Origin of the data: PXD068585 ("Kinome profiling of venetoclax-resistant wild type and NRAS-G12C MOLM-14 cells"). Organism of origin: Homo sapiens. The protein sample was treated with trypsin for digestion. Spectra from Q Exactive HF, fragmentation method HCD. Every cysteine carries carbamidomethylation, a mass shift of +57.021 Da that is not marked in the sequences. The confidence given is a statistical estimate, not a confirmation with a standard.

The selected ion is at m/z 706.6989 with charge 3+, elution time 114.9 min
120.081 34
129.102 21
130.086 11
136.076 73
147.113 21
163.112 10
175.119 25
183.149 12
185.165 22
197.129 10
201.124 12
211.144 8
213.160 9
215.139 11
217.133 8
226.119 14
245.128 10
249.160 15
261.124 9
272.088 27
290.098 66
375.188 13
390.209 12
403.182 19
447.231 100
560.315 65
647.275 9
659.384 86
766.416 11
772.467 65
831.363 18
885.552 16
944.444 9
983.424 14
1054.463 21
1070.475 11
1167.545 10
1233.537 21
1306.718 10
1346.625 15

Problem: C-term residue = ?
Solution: Arginine (R)

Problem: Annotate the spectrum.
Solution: {"y1": 175.119, "y3": 390.209, "y4": 447.231, "y5": 560.315, "y6": 659.384, "y7": 772.467, "y8": 885.552, "y12": 1306.718, "y14++": 766.416, "b3": 290.098, "b4": 403.182, "b11": 1070.475, "b12": 1233.537, "b13": 1346.625, "b3-H2O": 272.088, "a4": 375.188, "LP-CO internal": 183.149, "IV-CO internal": 185.165, "LP internal": 211.144, "IV internal": 213.160, "PQ internal": 226.119, "PQGSNY internal": 647.275, "Imm-Y": 136.076}

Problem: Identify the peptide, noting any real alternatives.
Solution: SSDLPSPQGSNYLIVLGSQR, probability 0.99

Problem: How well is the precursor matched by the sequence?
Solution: The error is -0.2 ppm relative to the theoretical m/z of 706.6990.

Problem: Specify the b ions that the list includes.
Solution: b3, b4, b11, b12 and b13.